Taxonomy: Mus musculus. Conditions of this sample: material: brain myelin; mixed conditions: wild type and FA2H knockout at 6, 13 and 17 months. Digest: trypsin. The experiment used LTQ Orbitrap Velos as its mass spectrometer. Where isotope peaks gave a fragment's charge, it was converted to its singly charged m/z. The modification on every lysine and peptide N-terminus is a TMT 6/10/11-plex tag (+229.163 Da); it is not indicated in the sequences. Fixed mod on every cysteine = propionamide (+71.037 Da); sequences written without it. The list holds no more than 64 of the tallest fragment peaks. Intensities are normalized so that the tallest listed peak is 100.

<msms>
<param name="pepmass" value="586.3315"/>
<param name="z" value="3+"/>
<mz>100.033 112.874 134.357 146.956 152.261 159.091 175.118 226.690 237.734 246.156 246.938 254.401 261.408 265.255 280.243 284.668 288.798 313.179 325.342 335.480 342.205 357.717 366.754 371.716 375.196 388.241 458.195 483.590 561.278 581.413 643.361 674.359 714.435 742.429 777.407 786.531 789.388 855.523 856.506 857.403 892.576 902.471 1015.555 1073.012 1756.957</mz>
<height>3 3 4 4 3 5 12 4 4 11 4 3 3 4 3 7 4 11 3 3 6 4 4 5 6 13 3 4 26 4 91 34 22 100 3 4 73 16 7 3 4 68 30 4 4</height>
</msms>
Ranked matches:
  ASPTGVILDLWEAR 99%
Mods: only the fixed ones | Monoisotopic mass: 1755.9722 Da | Mass error: +0.3 ppm | Matched intensity: 78% | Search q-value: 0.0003 | Protein match: Netrin receptor UNC5B (Unc5b, Q8K1S3) | Organism: Mus musculus
What each peak is: immonium W 159.091, y1 175.118, y2 246.156, internal ILD 342.205, y3 375.196, b2 388.241, y4 561.278, b5 643.361, y5 674.359, a6 714.435, b6 742.429, y6 789.388, y7 902.471, y8 1015.555